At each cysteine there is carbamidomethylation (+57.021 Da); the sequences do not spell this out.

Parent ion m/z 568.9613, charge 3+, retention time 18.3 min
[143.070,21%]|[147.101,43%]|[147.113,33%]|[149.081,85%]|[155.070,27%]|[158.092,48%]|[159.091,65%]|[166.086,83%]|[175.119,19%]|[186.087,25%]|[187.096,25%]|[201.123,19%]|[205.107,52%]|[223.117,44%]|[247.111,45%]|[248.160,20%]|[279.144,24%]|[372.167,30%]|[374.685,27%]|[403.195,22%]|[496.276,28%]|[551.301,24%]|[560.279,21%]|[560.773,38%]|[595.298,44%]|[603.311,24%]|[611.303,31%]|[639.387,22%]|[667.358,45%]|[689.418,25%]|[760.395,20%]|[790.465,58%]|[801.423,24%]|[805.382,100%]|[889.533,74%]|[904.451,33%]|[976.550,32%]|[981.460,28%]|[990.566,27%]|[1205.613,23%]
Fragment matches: 147.113 is y1, 158.092 is a2, 159.091 is imm(W), 186.087 is b2, 248.160 is y2, 372.167 is b3, 374.685 is y6^2+, 403.195 is y7^2+, 496.276 is y4, 603.311 is y11^2+, 611.303 is y5, 667.358 is y12^2+, 760.395 is y13^2+, 801.423 is b7, 805.382 is y7, 904.451 is y8, 1205.613 is y11
Ranking:
* NAWKSTLVGHDTFTK | 0.99
Modified residues: none
Calculated mass: 1703.8631 Da
Precursor error: -0.6 ppm
Explained intensity: 41%
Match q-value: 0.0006
Source protein: Streptavidin (P22629)
Specificity: one end was not made by the enzyme
Residues whose order the peaks leave open: N1-A2, S5-L7, T12-F13

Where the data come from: The sample under study is from Drosophila melanogaster. The sample: material: ovary; extract: streptavidin-enriched biotinylated peptides. Digestion protease: trypsin. The mass spectrometer used was Orbitrap Eclipse, with HCD as the fragmentation method.